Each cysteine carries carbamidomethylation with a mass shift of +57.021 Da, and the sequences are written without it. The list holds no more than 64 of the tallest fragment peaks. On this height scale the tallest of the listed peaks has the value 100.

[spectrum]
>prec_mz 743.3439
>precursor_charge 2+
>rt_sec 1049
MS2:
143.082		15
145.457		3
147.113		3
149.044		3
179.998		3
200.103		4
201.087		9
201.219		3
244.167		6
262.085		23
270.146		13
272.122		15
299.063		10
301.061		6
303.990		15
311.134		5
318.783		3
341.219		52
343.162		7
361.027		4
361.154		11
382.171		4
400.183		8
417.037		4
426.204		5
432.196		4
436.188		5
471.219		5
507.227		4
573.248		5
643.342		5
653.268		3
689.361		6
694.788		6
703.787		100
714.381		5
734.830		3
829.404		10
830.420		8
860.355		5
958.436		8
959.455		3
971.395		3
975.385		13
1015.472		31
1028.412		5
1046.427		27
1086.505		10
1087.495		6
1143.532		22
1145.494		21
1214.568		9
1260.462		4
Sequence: AAEAGAGEDASSQPPK (0.99)
Monoisotopic mass: 1484.6743 Da | Error: -0.7 ppm | Bond coverage: 11 of 15 | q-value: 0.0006 | Species: Bos taurus | Order taken from the database: G7-E8, S11-Q13
Ion assignments: y1 = 147.113, y2 = 244.167, y3 = 341.219, y6 = 643.342, y7 = 714.381, y8 = 829.404, y10 = 1015.472, y11 = 1086.505, y12 = 1143.532, y13 = 1214.568, b2 = 143.082, b3 = 272.122, b4 = 343.162, b5 = 400.183, b6 = 471.219, b5-H2O = 382.171, parent-NH3²⁺ = 734.830, int. AGA = 200.103

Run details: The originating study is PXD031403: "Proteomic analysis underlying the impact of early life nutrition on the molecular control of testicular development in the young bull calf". The sample analysed here came from Bos taurus. Sample details: material: testes parenchyma. Proteins were cut into peptides with trypsin. Fragmentation was carried out by HCD, with Q Exactive as the instrument.